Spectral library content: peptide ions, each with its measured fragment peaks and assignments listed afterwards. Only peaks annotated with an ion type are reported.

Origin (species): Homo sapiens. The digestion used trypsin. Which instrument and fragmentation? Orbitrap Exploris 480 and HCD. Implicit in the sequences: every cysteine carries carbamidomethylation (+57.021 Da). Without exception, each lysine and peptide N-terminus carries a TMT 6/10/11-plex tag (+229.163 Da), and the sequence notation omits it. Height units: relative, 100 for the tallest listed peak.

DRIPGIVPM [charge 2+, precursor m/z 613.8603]
980.606;15 "b7",
952.614;60 "a7",
881.539;42 "b6",
864.515;14 "b6-NH3",
853.543;42 "a6",
768.454;17 "b5",
751.428;19 "b5-NH3",
597.356;19 "b3-NH3",
501.297;11 "b2",
490.808;17 "b7++",
484.273;4 "b2-NH3",
481.801;2 "b7-H2O++",
441.274;34 "b6++",
384.732;25 "b5++",
346.180;3 "y3",
268.166;5 "internal IPG",
247.111;100 "y2",
230.170;18 "intact tag",
197.129;3 "internal VP",
150.058;3 "y1"
Probability: 99%

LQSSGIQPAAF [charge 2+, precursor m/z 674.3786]
943.541;61 "b7",
925.527;3 "b7-H2O",
915.546;13 "a7",
815.482;58 "b6",
787.487;28 "a6",
702.398;100 "b5",
684.393;7 "b5-H2O",
645.376;16 "b4",
627.366;3 "b4-H2O",
617.385;3 "a4",
558.347;8 "b3",
530.345;3 "a3",
471.312;14 "b2",
443.320;3 "a2",
405.215;12 "y4",
343.254;18 "b1",
315.260;6 "a1",
297.156;3 "internal QPA",
240.134;23 "internal PAA",
237.123;9 "y2",
230.172;25 "intact tag",
226.119;4 "internal QP",
169.097;44 "internal PA",
166.086;17 "y1",
143.082;3 "internal AA",
141.102;27 "internal PA-CO",
120.081;19 "immonium F",
115.086;3 "internal AA-CO"
Probability: 99%

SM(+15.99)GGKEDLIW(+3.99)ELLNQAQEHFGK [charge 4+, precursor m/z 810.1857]
1156.609;10 "y8-NH3",
1097.090;9 "b15++",
1045.556;25 "y7",
1033.062;9 "b14++",
976.042;14 "b13++",
974.518;19 "y6",
957.489;16 "y6-NH3",
919.493;24 "b12++",
887.494;35 "y18+++",
862.950;43 "b11++",
846.472;27 "y5",
798.436;12 "b10++",
794.437;50 "parent-CH4SO++++ iso1",
794.181;18 "parent-CH4SO++++",
789.923;14 "b10-NH3++",
717.429;50 "y4",
703.394;36 "b9++",
646.849;32 "b8++",
644.339;9 "y9++",
590.310;47 "b7++",
580.365;100 "y3",
523.283;14 "y7++",
521.251;10 "b3",
479.254;11 "y6-NH3++",
433.297;100 "y2",
376.276;36 "y1",
359.214;24 "y4++",
289.207;12 "a1",
267.109;15 "internal EH",
243.109;12 "internal NQ",
230.170;65 "intact tag",
228.134;10 "internal LN",
120.081;37 "immonium F",
110.071;73 "immonium H"
Probability: 90%

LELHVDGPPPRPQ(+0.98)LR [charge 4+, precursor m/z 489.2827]
864.491;2 "y7",
847.476;17 "y7-NH3",
750.421;10 "y6-NH3",
733.400;2 "y13-NH3++",
722.439;5 "b4",
694.448;2 "a4",
685.367;2 "y12++",
616.839;13 "y11++",
585.380;50 "b3",
567.303;12 "y10++",
558.802;2 "y10-NH3++",
557.385;11 "a3",
545.812;2 "b8++",
514.300;6 "y4",
509.792;44 "y9++",
501.283;1 "y9-NH3++",
497.280;9 "b7++",
481.283;4 "y8++",
472.771;3 "y8-NH3++",
472.297;51 "b2",
468.774;4 "b6++",
457.251;2 "y12+++",
444.302;7 "a2",
432.760;2 "y7++",
424.242;6 "y7-NH3++",
361.723;12 "b4++",
343.253;9 "b1",
315.260;4 "a1",
288.203;22 "y2",
272.123;2 "internal VDG",
270.110;2 "internal DGP",
251.150;2 "internal LH",
237.135;3 "internal HV",
230.170;10 "intact tag",
215.101;1 "internal VD",
209.139;5 "internal HV-CO",
175.119;15 "y1",
155.081;6 "internal GP",
112.087;3 "immonium R-NH3",
110.071;100 "immonium H"
Probability: 98%

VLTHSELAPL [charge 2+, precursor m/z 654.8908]
1080.624;11 "b8",
1009.587;18 "b7",
896.504;38 "b6",
878.489;7 "b6-H2O",
868.505;10 "a6",
767.460;11 "b5",
680.431;19 "b4",
662.421;7 "b4-H2O",
652.435;7 "a4",
543.371;48 "b3",
525.358;9 "b3-H2O",
505.298;16 "b7++",
496.293;8 "b7-H2O++",
448.755;83 "b6++",
442.324;15 "b2",
439.750;59 "b6-H2O++",
384.234;46 "b5++",
375.229;38 "b5-H2O++",
329.238;25 "b1",
301.246;8 "a1",
300.193;5 "y3",
230.171;56 "intact tag",
229.154;100 "y2",
217.082;9 "internal SE",
169.098;7 "internal AP",
141.102;5 "internal AP-CO",
110.071;77 "immonium H"
Probability: 99%